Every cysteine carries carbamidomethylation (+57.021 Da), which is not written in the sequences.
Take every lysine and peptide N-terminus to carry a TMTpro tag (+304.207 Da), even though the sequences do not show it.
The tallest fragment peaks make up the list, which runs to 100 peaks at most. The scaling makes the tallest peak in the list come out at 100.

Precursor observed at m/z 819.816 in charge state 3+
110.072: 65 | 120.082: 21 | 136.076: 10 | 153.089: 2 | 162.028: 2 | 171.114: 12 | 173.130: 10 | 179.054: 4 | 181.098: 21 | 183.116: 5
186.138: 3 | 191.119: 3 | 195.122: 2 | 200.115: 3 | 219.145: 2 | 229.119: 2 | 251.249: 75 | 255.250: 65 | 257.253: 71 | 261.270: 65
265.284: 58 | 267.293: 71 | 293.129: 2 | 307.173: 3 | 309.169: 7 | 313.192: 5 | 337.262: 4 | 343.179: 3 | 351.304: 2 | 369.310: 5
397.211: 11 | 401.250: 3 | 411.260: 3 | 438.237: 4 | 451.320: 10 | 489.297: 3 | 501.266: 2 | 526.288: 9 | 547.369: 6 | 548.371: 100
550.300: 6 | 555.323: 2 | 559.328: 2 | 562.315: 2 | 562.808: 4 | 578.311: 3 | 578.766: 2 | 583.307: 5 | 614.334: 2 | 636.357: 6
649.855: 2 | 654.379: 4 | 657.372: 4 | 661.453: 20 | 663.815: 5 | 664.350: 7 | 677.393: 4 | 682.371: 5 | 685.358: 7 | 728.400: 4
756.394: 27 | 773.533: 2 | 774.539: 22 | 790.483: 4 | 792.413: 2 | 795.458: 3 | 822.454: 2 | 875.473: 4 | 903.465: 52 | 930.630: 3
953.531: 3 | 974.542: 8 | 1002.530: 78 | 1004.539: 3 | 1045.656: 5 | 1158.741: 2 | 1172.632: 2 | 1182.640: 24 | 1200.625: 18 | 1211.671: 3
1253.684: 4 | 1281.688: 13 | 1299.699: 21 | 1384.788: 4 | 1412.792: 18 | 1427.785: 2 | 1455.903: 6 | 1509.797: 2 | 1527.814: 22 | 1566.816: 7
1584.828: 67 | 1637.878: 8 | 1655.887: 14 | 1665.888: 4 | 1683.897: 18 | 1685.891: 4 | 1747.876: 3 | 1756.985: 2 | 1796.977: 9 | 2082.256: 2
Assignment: ENHAFVPTVLDGVLLPK
Chance of being right: 0.99
PTMs: only the fixed ones | Calculated monoisotopic mass: 2456.4288 Da | Share of listed intensity explained: 49% | Measured neutral mass: 2456.426 Da | Stretches of unproven order: E1-H3
Explained peaks: y2 = 548.371; b6 = 1002.530; b12 = 1584.828; Imm-H = 110.072; b5 = 903.465; b4 = 756.394; y4 = 774.539; b11 = 1527.814; b9 = 1299.699; Imm-F = 120.082; y3 = 661.453; b10 = 1412.792; b13 = 1683.897; b8 = 1200.625; b9-H2O = 1281.688; y1 = 451.320; internal PTVLD = 526.288; b14 = 1796.977; a6 = 974.542; b3 = 685.358; b12-H2O = 1566.816; b7++ = 550.300; y11 = 1455.903; internal PTVLDG = 583.307; y7 = 1045.656; a10 = 1384.788; a5 = 875.473; a4 = 728.400; b13-H2O = 1665.888; y6 = 930.630; b3++ = 343.179; internal PTVL = 411.260; a8 = 1172.632; b11-H2O = 1509.797; y8 = 1158.741; internal LD = 229.119

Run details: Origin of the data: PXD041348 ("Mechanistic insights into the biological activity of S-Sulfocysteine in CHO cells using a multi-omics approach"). Derived from Cricetulus griseus. The sample: run type: fraction series; strain: CHO-K1 GS; material: cells; extract: tryptic peptides, high pH reversed-phase fraction; fraction: fraction 4. Cleavage enzyme: trypsin. The mass spectrometer was timsTOF Pro.